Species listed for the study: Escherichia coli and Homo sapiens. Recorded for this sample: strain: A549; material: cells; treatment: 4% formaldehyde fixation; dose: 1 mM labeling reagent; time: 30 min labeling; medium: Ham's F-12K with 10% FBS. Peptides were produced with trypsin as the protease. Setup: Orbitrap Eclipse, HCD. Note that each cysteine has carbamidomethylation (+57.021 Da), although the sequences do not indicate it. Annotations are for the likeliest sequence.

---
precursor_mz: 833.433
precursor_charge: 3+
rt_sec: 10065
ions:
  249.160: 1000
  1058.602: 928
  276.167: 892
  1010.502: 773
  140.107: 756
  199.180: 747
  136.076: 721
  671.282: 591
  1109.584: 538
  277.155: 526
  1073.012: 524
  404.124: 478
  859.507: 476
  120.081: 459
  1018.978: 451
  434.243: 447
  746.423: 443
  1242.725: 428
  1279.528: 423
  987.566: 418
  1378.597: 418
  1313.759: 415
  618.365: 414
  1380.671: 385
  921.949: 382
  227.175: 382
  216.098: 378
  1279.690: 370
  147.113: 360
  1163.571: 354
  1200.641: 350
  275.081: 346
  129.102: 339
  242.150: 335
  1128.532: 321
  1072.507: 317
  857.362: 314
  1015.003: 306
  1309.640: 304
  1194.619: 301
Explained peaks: 147.113 -> y1, 434.243 -> y4, 618.365 -> y5, 746.423 -> y6, 859.507 -> y7, 987.566 -> y8, 1058.602 -> y9, 1242.725 -> y10, 1313.759 -> y11, 275.081 -> b2, 404.124 -> b3, 671.282 -> b6, 857.362 -> b7, 129.102 -> y1-H2O
Putative peptide: CNEPAVWSQLAK[Propionyl]AQLQK[Propionyl]GMVK
Posterior probability: 0.90
Alternatives: none found
Molecular formula: C110H180N30O32S2
Monoisotopic mass: 2497.2821 Da
Matched intensity: 33%
Backbone bonds with an ion: 13 of 20
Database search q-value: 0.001
Precursor neutral mass: 2497.277 Da